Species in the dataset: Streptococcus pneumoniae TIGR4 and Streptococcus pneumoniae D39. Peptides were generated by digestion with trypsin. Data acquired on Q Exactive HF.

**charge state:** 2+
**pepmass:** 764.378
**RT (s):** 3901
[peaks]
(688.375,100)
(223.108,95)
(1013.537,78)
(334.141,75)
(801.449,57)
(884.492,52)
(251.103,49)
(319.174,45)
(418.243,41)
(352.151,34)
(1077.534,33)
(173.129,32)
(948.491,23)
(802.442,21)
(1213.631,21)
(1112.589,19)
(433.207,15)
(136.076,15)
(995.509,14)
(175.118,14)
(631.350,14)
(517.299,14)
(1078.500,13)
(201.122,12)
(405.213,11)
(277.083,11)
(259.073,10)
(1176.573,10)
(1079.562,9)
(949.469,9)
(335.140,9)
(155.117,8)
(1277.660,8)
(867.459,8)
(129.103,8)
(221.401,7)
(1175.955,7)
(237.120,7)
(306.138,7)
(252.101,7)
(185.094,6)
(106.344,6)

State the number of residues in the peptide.
14 residues.

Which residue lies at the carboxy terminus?
R, arginine.

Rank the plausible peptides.
SYTVEM[+15.9949]LGNVVGSR
Reliability: very high

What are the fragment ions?
136.08 (Imm-Y), 173.13 (int TV-CO), 175.12 (y1), 201.12 (int TV), 223.11 (a2), 251.10 (b2), 259.07 (int EM[+15.9949]-H2O), 277.08 (int EM[+15.9949]), 319.17 (y3), 334.14 (b3-H2O), 352.15 (b3), 418.24 (y4), 433.21 (b4-H2O), 631.35 (y6), 688.38 (y7), 801.45 (y8), 884.49 (y9-CH4SO), 948.49 (y9), 1013.54 (y10-CH4SO), 1077.53 (y10), 1277.66 (y12)

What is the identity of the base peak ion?
The ion y7 gives the peak at m/z 688.375; it corresponds to the last 7 residues (GNVVGSR), charge 1+.

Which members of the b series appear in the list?
b2 and b3.

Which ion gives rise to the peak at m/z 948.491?
The signal at m/z 948.491 is annotated y9: the last 9 residues (MLGNVVGSR), charge 1+.